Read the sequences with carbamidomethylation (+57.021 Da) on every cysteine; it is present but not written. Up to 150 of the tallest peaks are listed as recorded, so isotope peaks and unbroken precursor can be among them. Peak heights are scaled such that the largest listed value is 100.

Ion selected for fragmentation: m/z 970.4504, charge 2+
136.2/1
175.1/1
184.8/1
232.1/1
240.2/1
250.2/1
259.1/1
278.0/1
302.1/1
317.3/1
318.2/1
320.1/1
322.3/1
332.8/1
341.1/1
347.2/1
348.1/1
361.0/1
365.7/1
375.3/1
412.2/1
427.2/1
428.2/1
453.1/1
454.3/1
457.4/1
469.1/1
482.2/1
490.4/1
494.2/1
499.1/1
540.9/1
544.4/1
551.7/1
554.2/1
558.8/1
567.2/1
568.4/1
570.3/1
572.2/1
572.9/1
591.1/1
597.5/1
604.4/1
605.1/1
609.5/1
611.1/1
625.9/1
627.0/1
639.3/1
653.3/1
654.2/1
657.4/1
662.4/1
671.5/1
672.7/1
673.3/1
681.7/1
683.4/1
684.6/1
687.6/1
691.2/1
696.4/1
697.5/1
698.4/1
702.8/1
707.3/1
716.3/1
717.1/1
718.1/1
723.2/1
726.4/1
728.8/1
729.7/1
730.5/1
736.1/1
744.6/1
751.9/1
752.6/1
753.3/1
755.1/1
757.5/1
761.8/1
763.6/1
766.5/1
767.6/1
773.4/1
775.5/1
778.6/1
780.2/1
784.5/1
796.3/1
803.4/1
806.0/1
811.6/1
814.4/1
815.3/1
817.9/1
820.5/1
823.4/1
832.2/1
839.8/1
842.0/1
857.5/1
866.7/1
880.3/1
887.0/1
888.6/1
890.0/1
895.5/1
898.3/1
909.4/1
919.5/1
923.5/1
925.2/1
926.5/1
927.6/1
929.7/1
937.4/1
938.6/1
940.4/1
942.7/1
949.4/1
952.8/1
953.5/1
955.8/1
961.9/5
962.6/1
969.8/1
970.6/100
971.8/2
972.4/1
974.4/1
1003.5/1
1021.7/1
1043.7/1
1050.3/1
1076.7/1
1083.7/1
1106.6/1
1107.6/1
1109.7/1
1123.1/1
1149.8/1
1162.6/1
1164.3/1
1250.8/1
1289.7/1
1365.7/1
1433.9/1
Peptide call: SGNACAEALEGEGYRVTR
Chance of being right: 99%
Other possibilities: nothing close
Calculated monoisotopic mass: 1938.8854 Da
Precursor error: +0.4 ppm
Matched intensity: 7%
Backbone bonds with an ion: 5 of 17
Species: Methylorubrum extorquens
Interpreted peaks: 136.2 = immonium Y | 175.1 = y1 | 375.3 = y3 | 490.4 = b5 | 625.9 = y11++ | 662.4 = a7 | 673.3 = b7-NH3 | 857.5 = b9-NH3 | 919.5 = y8-H2O | 937.4 = y8 | 961.9 = parent-H2O++ | 1003.5 = b10 | 1162.6 = y10-NH3 | 1250.8 = y11

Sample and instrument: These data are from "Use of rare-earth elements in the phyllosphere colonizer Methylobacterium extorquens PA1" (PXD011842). Organism: Methylorubrum extorquens PA1. The sample: strain: PA1; material: bacterial cells. Protease used: trypsin. Fragmentation by HCD; spectra measured on Orbitrap Fusion. MS2 resolution: low (0.5 m/z tolerance).